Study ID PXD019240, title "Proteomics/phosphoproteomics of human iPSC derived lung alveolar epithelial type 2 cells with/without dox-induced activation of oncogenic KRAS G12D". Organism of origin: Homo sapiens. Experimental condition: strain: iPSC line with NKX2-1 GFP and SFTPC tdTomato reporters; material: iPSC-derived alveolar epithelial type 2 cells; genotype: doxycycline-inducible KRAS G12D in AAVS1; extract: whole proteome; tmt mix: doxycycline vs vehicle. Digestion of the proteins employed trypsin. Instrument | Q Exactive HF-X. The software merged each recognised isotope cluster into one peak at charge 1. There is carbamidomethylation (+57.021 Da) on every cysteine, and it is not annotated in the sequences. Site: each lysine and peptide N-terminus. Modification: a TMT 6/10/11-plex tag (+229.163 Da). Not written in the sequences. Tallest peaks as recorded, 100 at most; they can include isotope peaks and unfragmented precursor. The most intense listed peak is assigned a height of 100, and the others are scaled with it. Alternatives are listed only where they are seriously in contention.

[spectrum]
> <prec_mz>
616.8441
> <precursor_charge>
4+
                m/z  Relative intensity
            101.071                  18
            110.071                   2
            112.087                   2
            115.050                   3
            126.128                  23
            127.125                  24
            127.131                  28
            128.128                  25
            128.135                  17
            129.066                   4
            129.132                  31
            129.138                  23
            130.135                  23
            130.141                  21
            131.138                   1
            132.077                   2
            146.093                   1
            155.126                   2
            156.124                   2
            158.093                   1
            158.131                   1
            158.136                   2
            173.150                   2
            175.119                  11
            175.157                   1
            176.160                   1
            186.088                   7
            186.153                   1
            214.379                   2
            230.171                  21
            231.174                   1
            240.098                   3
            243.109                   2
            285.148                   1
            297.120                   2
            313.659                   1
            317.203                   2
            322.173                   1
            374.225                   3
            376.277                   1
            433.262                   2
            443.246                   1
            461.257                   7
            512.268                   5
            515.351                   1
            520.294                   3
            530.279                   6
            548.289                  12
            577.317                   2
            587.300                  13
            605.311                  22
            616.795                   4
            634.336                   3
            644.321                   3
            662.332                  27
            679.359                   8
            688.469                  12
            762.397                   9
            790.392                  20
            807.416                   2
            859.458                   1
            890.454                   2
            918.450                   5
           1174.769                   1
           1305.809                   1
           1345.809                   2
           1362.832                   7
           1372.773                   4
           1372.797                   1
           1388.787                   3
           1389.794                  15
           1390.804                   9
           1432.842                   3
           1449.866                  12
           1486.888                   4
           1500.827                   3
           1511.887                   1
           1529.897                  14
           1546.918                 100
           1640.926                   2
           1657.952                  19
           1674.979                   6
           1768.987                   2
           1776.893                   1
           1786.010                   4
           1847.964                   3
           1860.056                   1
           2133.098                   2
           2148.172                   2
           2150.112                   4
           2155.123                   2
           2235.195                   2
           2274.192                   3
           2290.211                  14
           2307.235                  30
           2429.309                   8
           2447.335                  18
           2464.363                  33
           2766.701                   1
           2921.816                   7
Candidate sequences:
- SGSSGGQQPSGMKEGVKR (prob. 99%)
Elemental formula: C94[13C]12H181N28[15N]3O33S
Theoretical neutral mass: 2463.3472 Da
Precursor mass error: +0.0 ppm
Share of listed intensity explained: 77%
Observed mass: 2463.347 Da
Stretches of unproven order: K13-E14, G15-K17
Fragment matches: 175.119 y1 +R, 688.469 y4 +GVK, 1174.769 y6 +KE, 1305.809 y7 +M, 1362.832 y8 +G, 1449.866 y9 +S, 1546.918 y10 +P, 1674.979 y11 +Q, 1860.056 y13 +GQ, 2148.172 y17, 317.203 b1 +S, 374.225 b2 +G, 461.257 b3 +S, 548.289 b4 +S, 605.311 b5 +G, 662.332 b6 +G, 790.392 b7 +Q, 918.450 b8 +Q, 1776.893 b14, 158.093 y1-17, 515.351 y2-17, 1345.809 y8-17, 1432.842 y9-17, 1529.897 y10-17, 1657.952 y11-17, 1786.010 y12-17, 443.246 b3-18, 530.279 b4-18, 587.300 b5-18, 644.321 b6-18, 433.262 a3, 520.294 a4, 577.317 a5, 634.336 a6, 762.397 a7, 890.454 a8, 2464.363 precursor, 115.050 int GG, 186.088 int GQ, 243.109 int GGQ, 859.458 int PSGMKE, 101.071 Imm-Q, 112.087 Imm-R-17, 230.171 whole tag, 126.128 reporter, 127.125 reporter, 127.131 reporter, 128.128 reporter, 128.135 reporter, 129.132 reporter, 129.138 reporter, 130.135 reporter, 130.141 reporter, 131.138 reporter, 231.174 whole tag M+1